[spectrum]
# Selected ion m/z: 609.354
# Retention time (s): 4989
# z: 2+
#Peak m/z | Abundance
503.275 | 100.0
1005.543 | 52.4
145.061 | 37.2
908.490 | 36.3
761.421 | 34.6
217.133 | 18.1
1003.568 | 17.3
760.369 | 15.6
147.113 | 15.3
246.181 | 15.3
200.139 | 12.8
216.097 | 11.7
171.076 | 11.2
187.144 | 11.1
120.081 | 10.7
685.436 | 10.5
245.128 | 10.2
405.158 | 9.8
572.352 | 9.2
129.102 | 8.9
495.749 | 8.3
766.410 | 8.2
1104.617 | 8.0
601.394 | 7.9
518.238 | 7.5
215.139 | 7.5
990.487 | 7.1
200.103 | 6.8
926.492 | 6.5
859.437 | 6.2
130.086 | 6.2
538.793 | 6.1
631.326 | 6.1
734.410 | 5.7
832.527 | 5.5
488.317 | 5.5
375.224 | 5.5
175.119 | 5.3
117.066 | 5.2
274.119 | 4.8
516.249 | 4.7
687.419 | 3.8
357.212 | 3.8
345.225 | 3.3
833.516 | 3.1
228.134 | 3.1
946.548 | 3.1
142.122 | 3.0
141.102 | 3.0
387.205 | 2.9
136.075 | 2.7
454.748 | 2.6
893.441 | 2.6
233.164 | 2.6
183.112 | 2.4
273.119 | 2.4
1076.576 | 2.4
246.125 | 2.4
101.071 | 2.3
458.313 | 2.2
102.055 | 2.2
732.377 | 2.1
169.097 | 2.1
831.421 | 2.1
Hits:
* ITGNFLNIVAR (90%)
Modified residues: none | Formula: C55H92N16O15 | Theoretical neutral mass: 1216.6928 Da | Matched intensity: 14% | Protein: Cell division protein FtsA (ftsA, A0A139KTW5) | Residues: 151-161 | Organism: Bacteroides intestinalis | Order not fixed by the main ion series: N4-F5, V9-A10
Interpreted peaks: 175.119 (y1), 345.225 (y3), 458.313 (y4), 572.352 (y5), 685.436 (y6), 946.548 (y8), 1003.568 (y9), 1104.617 (y10), 215.139 (b2), 516.249 (b5-NH3), 187.144 (a2), 120.081 (F immonium)

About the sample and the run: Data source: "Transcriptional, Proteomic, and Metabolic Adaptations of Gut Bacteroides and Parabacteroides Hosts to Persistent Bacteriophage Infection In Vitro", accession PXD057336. Cleaved with trypsin. The instrument was Orbitrap Exploris 480, and the fragmentation method was HCD.